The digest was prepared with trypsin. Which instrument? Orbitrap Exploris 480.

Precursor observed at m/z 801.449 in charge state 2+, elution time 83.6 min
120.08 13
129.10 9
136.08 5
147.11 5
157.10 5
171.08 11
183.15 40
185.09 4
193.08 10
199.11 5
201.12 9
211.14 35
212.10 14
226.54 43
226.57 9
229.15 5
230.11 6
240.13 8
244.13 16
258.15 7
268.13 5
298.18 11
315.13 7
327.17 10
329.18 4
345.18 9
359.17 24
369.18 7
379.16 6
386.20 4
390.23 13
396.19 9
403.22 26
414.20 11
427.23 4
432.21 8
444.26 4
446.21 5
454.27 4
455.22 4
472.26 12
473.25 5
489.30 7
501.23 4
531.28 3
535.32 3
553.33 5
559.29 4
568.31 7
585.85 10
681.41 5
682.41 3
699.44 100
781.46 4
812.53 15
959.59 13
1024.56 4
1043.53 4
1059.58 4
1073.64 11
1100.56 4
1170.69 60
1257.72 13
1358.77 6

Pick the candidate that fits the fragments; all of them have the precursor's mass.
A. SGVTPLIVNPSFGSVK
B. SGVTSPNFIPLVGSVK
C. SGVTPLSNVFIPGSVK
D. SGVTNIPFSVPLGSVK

Which one? B, SGVTSPNFIPLVGSVK. Matched b and y ions by option: 6 for A, 14 for B, 6 for C and 7 for D.

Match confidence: 99%
Labelled peaks:
120.08  Imm-F
129.10  y1-H2O
147.11  y1
157.10  internal GV
183.15  internal IP-CO
185.09  internal SP
201.12  internal VT
211.14  internal IP
212.10  internal PN
229.15  y2-NH3
240.13  internal GVT-H2O
244.13  b3
258.15  internal GVT
327.17  b4-H2O
345.18  b4
359.17  internal PNF
390.23  y4
414.20  b5-H2O
432.21  b5
446.21  internal SPNF
454.27  internal PLVGS
472.26  internal PNFI
489.30  y5
553.33  internal PLVGSV
585.85  y11²⁺
682.41  y7-NH3
699.44  y7
812.53  y8
959.59  y9
1073.64  y10
1170.69  y11
1257.72  y12
1358.77  y13